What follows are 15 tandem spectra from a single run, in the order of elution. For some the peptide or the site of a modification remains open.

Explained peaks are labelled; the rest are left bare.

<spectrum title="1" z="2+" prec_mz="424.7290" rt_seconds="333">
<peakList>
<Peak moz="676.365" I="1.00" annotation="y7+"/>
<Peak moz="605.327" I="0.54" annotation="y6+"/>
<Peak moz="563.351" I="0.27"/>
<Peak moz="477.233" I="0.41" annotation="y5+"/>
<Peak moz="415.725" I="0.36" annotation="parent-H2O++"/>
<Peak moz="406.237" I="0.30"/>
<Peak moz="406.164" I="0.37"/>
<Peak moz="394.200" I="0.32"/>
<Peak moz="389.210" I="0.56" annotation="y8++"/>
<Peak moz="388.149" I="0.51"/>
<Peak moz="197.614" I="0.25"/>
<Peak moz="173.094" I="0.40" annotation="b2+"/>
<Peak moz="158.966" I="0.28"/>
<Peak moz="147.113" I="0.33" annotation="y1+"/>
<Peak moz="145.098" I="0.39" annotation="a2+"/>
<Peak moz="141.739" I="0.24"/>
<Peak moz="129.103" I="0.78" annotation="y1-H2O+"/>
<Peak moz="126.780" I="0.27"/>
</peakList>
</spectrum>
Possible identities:
1) ATAKEGSGK, strong, 95%
Calculated monoisotopic mass: 847.4399 Da

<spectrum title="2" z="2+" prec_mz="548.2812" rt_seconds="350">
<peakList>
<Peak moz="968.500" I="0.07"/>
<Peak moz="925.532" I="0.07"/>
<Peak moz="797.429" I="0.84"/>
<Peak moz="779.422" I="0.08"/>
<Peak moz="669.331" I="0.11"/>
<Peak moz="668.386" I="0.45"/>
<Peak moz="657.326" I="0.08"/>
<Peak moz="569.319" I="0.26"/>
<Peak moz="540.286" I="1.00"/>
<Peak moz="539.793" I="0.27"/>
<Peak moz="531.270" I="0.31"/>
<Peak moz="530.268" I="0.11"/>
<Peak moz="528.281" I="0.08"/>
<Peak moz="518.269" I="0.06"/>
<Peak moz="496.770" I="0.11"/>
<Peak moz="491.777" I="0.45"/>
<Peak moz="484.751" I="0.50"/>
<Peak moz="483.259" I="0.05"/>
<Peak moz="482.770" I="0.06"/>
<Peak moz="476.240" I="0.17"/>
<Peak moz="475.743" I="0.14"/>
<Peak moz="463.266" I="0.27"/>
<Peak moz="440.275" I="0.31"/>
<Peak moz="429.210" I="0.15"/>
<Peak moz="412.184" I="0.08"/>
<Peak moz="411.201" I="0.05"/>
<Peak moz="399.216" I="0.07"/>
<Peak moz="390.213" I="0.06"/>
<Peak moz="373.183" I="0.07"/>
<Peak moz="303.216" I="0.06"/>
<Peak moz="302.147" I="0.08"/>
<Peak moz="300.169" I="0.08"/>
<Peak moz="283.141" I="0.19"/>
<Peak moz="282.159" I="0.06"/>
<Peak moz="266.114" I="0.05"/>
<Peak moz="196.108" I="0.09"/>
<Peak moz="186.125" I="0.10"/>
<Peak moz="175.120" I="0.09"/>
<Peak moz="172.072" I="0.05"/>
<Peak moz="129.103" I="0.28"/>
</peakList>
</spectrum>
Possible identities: not identified
Some peaks fit a peptide that may have been co-isolated: NGKEVEHRK (2+), giving 172.072: b2+ | 300.169: b3+ | 303.216: y2+ | 429.210: b4+ | 440.275: y3+ | 528.281: b5+ | 569.319: y4+ | 668.386: y5+ | 797.429: y6+

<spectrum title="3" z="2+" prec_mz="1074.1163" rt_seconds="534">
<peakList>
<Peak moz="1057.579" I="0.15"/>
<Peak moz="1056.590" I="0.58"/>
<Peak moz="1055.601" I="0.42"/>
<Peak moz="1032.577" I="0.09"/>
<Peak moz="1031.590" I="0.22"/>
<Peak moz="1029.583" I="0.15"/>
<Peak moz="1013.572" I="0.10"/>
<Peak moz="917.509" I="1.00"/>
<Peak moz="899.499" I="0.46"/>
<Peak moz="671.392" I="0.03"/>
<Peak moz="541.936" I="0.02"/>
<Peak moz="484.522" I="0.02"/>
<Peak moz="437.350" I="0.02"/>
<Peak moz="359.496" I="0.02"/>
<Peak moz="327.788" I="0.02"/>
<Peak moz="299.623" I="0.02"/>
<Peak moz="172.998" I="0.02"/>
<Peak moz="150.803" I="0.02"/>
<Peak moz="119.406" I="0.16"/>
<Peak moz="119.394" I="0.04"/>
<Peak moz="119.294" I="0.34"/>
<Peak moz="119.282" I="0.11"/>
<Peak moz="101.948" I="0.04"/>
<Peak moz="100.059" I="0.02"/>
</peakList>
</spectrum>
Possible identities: unassigned

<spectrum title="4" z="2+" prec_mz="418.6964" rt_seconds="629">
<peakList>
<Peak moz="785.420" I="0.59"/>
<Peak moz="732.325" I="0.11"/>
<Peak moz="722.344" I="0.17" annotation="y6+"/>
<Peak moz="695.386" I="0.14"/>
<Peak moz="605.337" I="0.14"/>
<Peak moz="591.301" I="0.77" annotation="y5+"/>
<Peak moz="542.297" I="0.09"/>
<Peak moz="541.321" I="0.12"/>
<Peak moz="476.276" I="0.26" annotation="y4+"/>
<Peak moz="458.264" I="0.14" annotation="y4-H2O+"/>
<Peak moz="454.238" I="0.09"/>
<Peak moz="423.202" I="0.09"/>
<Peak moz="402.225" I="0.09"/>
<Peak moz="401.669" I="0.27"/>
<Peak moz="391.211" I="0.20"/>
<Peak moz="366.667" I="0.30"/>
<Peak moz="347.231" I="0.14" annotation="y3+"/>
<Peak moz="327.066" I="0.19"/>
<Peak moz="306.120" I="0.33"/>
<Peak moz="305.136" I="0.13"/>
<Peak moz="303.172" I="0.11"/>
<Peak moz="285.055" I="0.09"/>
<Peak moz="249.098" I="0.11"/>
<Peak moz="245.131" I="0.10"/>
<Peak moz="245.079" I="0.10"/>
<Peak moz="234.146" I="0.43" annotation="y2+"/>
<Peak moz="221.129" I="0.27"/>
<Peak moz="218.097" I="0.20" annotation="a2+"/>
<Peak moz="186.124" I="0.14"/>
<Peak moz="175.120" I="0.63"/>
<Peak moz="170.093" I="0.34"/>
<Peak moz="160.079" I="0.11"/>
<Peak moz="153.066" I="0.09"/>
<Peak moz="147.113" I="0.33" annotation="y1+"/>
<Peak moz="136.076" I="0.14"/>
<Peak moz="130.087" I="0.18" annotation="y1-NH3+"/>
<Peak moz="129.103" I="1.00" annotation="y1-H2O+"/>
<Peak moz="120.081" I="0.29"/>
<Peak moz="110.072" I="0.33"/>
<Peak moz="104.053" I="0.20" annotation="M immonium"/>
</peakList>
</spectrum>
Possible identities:
1) NMDEISK, very strong, 99%
Calculated monoisotopic mass: 835.3746 Da

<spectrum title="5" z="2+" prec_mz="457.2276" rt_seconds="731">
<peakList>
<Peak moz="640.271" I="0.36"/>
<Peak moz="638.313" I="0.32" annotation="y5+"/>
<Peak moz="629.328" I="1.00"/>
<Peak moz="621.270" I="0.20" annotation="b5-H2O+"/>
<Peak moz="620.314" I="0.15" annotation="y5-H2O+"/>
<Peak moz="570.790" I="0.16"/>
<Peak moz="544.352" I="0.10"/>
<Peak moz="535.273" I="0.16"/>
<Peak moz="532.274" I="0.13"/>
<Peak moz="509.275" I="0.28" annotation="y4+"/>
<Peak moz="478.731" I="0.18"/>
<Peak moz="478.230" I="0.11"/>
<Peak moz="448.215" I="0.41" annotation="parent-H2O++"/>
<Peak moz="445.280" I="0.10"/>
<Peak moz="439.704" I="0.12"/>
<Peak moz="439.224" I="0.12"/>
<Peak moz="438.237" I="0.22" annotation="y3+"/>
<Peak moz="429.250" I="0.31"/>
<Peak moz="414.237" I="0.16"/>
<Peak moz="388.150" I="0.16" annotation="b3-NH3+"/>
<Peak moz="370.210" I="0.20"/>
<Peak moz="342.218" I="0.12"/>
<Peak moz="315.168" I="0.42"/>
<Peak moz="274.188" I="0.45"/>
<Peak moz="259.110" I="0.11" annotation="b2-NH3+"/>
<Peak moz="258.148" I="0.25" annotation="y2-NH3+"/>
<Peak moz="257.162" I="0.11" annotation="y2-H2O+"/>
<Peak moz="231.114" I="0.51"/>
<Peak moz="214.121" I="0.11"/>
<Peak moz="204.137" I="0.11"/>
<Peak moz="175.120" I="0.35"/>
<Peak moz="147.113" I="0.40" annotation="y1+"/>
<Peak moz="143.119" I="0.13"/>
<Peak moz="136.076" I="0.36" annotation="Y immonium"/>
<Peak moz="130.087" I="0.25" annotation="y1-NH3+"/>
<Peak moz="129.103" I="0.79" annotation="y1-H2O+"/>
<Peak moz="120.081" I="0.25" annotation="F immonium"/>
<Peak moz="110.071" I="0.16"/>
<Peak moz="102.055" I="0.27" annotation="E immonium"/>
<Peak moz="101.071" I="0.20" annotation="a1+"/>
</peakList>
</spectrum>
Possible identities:
1) QFEAYQK, strong, 85%
Calculated monoisotopic mass: 912.4341 Da

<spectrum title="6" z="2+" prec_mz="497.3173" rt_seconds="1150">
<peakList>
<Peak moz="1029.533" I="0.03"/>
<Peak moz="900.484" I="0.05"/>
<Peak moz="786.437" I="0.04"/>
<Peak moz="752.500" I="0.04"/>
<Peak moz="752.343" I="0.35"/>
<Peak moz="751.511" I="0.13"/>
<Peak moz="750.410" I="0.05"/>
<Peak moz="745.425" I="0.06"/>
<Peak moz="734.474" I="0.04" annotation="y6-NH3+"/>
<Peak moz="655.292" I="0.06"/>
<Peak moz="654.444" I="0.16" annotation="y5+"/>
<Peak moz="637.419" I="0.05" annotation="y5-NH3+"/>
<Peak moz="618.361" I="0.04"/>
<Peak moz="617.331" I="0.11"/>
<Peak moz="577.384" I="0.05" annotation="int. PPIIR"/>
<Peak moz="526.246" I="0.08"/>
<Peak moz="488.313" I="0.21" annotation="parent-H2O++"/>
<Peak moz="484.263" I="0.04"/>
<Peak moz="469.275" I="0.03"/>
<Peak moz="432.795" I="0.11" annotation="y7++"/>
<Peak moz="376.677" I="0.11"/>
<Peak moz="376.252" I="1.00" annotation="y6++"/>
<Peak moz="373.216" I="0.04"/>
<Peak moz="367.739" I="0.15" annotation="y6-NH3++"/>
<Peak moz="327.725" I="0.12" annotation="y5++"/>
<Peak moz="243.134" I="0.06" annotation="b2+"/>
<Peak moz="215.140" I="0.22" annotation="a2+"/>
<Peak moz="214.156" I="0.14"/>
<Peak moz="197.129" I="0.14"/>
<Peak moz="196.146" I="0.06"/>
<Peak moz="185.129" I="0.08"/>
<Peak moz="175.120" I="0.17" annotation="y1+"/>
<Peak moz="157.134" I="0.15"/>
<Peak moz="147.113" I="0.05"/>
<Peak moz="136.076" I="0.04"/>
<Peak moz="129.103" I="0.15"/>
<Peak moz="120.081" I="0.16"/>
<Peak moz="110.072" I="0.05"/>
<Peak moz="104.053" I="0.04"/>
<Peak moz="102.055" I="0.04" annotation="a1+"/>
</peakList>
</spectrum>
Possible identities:
1) ELPPIIRR, moderate, 75%

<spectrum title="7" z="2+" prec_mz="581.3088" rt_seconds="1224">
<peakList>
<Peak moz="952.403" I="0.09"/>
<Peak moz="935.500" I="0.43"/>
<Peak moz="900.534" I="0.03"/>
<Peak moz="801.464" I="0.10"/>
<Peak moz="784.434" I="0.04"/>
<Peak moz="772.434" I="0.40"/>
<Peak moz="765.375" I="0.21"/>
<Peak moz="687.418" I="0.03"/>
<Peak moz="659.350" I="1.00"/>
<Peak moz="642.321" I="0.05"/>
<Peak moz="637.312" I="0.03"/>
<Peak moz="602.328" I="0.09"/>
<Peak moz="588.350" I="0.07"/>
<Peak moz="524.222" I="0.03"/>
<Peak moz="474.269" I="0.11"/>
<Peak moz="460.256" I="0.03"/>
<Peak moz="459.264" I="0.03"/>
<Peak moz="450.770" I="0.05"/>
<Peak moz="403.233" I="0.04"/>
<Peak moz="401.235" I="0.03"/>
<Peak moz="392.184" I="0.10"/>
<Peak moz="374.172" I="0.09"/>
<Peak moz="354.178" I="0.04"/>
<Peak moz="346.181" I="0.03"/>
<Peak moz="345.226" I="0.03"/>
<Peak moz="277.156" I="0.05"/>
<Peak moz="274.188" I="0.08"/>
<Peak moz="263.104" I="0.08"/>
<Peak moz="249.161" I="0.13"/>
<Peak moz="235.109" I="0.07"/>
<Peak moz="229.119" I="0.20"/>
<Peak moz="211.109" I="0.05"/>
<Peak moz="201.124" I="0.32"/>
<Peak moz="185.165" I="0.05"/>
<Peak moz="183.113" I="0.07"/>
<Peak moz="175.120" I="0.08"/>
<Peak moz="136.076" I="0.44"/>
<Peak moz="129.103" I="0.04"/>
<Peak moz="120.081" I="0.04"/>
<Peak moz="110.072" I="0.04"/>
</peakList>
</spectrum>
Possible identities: unknown

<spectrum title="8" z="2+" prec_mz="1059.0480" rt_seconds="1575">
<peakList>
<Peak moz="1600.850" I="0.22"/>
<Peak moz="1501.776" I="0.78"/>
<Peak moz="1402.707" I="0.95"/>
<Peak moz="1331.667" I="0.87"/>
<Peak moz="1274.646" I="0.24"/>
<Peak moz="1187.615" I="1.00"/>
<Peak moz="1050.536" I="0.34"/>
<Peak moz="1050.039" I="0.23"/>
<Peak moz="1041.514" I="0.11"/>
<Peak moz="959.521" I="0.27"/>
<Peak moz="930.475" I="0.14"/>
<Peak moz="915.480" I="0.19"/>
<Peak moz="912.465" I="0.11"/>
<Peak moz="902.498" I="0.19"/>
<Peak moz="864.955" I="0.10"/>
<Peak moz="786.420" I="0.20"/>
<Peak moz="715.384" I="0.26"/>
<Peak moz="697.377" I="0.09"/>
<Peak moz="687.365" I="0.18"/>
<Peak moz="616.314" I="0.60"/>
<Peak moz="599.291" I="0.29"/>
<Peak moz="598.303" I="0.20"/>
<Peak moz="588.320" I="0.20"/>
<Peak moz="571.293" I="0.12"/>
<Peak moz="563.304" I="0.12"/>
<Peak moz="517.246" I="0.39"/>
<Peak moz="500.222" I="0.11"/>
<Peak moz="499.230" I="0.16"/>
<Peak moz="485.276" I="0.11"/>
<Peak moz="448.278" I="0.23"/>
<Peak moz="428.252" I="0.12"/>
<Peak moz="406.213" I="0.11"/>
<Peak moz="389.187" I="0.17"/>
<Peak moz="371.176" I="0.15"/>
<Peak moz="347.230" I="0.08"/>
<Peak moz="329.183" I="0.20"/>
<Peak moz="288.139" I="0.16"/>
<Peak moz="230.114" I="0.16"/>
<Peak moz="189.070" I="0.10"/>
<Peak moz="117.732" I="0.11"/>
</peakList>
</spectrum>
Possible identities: unidentified

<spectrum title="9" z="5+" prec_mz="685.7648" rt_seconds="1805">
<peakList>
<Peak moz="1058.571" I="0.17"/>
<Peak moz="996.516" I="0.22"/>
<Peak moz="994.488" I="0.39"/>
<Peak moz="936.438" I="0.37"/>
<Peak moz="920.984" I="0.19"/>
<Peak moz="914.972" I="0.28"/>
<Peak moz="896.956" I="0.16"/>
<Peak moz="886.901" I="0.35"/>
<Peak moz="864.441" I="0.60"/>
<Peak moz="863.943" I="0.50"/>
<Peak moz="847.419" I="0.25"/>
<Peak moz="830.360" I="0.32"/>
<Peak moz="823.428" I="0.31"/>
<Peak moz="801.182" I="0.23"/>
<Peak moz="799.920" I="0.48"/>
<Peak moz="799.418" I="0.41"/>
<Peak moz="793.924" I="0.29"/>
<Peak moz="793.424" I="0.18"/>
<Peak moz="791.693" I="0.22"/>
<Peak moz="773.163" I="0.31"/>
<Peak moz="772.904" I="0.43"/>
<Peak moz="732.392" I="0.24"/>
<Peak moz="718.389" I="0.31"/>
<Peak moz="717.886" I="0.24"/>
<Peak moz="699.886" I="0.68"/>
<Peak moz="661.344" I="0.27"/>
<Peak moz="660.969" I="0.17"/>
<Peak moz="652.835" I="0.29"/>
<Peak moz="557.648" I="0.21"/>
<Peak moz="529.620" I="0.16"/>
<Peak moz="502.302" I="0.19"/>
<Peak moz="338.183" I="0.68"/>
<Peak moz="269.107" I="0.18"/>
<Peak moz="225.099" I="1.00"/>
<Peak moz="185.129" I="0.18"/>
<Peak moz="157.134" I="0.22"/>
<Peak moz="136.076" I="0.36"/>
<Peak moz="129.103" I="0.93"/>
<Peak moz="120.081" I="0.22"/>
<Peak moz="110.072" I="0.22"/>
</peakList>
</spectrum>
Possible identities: none found

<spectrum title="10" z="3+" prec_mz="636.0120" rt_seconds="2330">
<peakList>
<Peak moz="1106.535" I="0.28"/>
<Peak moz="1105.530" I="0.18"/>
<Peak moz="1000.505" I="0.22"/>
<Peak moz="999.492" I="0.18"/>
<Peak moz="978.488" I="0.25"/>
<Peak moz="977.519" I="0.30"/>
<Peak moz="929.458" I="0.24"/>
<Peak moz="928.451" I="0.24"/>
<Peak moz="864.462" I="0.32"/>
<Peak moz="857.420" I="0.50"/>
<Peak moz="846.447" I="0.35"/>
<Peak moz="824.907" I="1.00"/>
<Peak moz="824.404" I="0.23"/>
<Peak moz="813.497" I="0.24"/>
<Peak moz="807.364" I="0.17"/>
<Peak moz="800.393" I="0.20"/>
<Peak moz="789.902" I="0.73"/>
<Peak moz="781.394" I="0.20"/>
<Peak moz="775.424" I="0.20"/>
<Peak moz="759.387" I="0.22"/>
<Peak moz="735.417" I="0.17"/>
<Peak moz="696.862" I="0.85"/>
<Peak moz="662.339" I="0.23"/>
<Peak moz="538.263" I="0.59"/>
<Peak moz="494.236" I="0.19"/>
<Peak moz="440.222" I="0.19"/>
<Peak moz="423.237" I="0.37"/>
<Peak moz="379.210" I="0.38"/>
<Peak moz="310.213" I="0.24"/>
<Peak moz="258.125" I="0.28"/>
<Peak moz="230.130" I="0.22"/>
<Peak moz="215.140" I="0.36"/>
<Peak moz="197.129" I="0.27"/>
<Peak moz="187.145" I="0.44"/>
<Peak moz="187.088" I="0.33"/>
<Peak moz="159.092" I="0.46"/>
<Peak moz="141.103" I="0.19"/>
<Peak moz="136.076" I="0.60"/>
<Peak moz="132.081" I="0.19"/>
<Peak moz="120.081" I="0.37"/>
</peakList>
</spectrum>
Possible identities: none found
Some peaks fit a peptide that may have been co-isolated: AWMDRFVAAGYVDTFR (3+), giving 258.125: b2+ | 423.237: y3+ | 538.263: y4+ | 800.393: y6+ | 807.364: b6+ | 857.420: y7+ | 928.451: y8+ | 999.492: y9+ | 1105.530: b10+

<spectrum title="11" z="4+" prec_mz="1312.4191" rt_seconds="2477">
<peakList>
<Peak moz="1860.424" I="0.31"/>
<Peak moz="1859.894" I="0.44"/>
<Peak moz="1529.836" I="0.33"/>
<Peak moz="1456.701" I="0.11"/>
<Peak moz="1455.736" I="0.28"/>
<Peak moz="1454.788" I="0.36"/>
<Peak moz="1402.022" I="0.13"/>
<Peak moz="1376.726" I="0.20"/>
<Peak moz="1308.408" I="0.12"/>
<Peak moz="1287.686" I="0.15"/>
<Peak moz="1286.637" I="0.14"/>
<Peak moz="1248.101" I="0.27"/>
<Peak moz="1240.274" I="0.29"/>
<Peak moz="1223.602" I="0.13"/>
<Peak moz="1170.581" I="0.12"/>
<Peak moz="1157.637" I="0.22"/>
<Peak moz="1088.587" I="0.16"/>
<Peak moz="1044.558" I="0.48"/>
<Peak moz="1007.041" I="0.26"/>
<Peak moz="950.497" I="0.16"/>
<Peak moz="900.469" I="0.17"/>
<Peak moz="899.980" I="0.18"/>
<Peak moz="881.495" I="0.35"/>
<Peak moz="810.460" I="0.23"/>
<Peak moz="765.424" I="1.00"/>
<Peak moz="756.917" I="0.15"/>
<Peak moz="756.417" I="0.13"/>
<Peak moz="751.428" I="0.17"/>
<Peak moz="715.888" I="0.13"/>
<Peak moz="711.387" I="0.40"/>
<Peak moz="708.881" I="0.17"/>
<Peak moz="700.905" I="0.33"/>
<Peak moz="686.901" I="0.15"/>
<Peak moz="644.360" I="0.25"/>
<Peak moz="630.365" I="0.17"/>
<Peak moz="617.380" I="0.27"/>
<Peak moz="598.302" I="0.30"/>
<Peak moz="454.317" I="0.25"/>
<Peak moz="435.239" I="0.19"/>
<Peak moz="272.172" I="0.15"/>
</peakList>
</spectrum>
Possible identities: none found

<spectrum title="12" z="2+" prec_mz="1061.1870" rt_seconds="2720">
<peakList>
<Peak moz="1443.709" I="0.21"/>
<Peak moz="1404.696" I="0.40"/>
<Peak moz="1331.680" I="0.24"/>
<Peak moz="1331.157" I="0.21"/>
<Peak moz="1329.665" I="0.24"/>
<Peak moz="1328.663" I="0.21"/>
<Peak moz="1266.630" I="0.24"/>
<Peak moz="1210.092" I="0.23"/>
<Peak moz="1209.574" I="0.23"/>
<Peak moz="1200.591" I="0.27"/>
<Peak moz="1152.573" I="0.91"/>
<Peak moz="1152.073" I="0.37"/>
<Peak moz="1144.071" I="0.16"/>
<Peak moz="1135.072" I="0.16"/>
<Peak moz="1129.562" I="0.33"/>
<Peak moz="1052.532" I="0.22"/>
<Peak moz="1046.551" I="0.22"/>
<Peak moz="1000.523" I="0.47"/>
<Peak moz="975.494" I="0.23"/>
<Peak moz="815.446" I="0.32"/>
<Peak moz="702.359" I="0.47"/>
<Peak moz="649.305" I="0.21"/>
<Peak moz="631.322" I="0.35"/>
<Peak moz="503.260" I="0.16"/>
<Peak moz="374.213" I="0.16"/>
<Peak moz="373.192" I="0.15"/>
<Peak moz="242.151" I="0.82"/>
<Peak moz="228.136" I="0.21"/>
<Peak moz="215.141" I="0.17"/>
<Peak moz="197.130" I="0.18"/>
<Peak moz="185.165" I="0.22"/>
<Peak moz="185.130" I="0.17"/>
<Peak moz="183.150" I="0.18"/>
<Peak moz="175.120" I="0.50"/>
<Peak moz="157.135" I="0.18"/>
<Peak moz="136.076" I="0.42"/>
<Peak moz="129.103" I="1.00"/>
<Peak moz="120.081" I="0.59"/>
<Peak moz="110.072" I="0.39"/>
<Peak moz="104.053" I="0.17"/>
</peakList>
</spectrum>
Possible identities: no reliable match

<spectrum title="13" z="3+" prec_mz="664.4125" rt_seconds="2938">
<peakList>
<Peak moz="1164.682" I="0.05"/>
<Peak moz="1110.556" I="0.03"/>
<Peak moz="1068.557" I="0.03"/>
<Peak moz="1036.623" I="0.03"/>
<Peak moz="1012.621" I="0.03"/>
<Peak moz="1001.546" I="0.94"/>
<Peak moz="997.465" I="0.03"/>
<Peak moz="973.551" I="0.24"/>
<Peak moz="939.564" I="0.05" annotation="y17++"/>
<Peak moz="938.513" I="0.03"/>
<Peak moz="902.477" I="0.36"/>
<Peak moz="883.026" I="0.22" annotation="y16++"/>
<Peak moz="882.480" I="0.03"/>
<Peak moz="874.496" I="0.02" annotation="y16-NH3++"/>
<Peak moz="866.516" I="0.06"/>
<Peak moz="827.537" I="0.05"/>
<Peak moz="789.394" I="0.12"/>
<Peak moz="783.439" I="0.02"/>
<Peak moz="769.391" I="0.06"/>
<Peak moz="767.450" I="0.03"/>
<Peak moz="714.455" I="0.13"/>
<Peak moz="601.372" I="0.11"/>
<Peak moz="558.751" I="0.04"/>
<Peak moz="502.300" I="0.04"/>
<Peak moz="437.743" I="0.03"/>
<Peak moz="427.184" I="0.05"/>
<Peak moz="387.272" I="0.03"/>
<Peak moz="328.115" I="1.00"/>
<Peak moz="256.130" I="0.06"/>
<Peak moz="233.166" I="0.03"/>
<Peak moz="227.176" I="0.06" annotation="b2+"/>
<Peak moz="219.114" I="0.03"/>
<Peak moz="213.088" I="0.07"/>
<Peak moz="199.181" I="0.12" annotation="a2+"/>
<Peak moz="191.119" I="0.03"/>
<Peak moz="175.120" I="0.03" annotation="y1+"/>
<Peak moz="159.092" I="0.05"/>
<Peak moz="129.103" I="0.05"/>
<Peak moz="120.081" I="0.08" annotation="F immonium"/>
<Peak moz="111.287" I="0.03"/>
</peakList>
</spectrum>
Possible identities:
1) IIATFKGKGVIITPYTLR, very weak, 35%

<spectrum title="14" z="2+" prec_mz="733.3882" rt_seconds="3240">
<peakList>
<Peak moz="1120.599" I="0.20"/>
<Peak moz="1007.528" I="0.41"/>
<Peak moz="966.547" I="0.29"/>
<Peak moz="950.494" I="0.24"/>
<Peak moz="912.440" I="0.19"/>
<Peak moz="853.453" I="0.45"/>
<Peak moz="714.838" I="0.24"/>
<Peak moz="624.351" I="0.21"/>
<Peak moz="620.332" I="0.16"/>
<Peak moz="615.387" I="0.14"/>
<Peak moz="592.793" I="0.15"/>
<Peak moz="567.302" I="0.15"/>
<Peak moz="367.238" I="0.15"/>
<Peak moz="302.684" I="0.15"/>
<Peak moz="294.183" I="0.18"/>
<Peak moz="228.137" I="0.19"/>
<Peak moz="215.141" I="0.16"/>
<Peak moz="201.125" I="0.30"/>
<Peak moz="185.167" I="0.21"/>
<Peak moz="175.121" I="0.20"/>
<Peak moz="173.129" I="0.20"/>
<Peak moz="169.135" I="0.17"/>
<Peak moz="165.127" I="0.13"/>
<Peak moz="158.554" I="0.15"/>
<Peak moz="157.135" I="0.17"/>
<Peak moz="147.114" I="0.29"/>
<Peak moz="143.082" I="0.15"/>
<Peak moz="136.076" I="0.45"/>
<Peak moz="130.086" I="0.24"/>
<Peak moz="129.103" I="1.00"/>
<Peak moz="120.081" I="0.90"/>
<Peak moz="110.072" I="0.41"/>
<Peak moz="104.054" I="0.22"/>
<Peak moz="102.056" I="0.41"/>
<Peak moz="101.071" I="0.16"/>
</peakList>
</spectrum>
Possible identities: unassigned

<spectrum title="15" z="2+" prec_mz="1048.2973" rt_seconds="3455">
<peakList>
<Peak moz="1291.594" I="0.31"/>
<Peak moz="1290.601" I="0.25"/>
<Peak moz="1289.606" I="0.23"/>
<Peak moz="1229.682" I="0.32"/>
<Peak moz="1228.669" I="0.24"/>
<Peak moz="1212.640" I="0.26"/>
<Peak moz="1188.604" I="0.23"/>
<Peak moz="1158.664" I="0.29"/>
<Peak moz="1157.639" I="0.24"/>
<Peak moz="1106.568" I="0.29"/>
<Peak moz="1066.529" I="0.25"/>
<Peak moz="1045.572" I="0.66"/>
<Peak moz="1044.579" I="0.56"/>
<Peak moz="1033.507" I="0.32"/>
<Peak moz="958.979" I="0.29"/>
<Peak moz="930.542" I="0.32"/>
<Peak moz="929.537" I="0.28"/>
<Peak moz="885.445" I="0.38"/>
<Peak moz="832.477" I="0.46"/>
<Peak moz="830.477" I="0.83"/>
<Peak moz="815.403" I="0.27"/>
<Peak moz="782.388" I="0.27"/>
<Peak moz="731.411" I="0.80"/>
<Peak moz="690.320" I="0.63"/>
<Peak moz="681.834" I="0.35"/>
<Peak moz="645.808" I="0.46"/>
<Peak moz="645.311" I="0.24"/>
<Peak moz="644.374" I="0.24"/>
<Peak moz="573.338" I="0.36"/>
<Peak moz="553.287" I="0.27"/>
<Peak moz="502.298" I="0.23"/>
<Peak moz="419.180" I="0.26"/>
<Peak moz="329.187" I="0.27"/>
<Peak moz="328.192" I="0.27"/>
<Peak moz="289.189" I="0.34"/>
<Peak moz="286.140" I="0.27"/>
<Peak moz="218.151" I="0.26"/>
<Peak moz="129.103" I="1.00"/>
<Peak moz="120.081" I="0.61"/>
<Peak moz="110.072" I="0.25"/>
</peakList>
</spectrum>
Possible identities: unknown

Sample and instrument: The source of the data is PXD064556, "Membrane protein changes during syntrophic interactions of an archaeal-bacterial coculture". The study covers Nitratidesulfovibrio vulgaris str. Hildenborough and Methanococcus maripaludis S2. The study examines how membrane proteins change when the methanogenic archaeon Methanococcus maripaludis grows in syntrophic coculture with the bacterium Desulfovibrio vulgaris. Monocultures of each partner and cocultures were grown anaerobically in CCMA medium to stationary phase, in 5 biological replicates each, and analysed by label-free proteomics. Conditions of this sample: material: whole cells; medium: CCMA medium, anaerobic, 37 °C; time: stationary phase. The enzyme used for digestion was trypsin. Precursors were fragmented using HCD; instrument: Orbitrap Exploris 480.